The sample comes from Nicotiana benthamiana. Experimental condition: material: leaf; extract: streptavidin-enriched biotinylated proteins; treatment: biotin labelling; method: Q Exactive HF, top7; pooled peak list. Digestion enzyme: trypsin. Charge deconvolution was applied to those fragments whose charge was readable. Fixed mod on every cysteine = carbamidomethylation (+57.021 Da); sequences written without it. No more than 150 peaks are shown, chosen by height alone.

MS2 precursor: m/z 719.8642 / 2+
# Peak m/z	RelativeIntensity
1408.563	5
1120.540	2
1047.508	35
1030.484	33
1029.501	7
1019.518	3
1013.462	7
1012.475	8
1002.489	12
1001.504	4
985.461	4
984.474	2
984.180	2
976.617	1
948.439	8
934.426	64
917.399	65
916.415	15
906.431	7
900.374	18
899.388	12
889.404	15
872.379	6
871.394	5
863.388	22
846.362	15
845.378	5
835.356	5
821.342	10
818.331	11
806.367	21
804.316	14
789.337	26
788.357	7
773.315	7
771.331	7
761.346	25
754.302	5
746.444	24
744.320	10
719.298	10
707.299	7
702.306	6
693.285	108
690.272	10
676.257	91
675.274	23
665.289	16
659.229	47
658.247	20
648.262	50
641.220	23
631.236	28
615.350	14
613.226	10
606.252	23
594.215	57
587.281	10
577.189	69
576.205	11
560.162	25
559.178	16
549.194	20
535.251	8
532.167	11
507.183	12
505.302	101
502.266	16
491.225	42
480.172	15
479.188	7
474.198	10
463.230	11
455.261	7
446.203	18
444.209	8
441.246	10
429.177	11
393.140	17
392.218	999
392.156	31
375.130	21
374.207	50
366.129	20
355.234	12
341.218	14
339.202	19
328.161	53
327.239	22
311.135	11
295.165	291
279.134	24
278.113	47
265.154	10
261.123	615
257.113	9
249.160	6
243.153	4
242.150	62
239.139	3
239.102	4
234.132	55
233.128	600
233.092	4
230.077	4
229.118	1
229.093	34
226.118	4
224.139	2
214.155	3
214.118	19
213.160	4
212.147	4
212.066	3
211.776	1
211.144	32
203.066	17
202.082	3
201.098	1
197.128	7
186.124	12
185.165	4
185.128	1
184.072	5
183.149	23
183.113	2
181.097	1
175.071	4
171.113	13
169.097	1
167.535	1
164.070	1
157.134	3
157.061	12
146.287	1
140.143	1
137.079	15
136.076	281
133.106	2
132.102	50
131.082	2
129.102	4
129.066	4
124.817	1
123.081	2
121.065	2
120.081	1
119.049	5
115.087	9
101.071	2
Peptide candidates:
* SDYNNVIGALPYL (very high, 99%)
Elemental formula: C66H99N15O21 | Calculated mass: 1437.7140 Da | Precursor mass error: -0.1 ppm | Backbone bonds with an ion: 11 of 12 | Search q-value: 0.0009 | Neutral mass: 1437.714 Da | Cleavage: one end was not made by the enzyme
Labelled peaks: y3 at 392.218 | int(PY) at 261.123 | int(PY-CO) at 233.128 | y2 at 295.165 | imm(Y) at 136.076 | b6 at 693.285 | y4 at 505.302 | b6-NH3 at 676.257 | b5-NH3 at 577.189 | b9-NH3 at 917.399 | b9 at 934.426 | int(IGA) at 242.150 | b5 at 594.215 | int(PY-CO) 13C at 234.132 | int(NNV) at 328.161 | y1 at 132.102 | y3-H2O at 374.207 | int(YN) at 278.113 | int(YNNV) at 491.225 | b10 at 1047.508 | int(NN) at 229.093 | b10-NH3 at 1030.484 | int(LP) at 211.144 | int(YNN) at 392.156 | b7-NH3 at 789.337 | y7 at 746.444 | b6-H2O at 675.274 | int(LP-CO) at 183.149 | b8 at 863.388 | b7 at 806.367 | b3 at 366.129 | int(GALP) at 339.202 | int(NV) at 214.118 | int(DYN) at 393.140 | b2 at 203.066 | a6 at 665.289 | b4 at 480.172 | imm(Y) 13C at 137.079 | b9-H2O at 916.415 | b8-NH3 at 846.362 | int(VIGA) at 341.218 | int(IG) at 171.113 | int(IGAL) at 355.234 | int(DYNN) at 507.183 | int(NV-CO) at 186.124 | b5-H2O at 576.205 | int(NNVI) at 441.246 | b10-H2O at 1029.501 | b7-H2O at 788.357 | a9 at 906.431 | b8-H2O at 845.378 | a2 at 175.071 | int(IGA) 13C at 243.153 | int(VI) at 213.160 | int(VI-CO) at 185.165 | int(GA) at 129.066 | int(LP) 13C at 212.147 | int(AL-CO) at 157.134 | a10 at 1019.518 | y1 13C at 133.106 | int(GA-CO) at 101.071 | int(NN-CO) at 201.098 | int(AL) at 185.128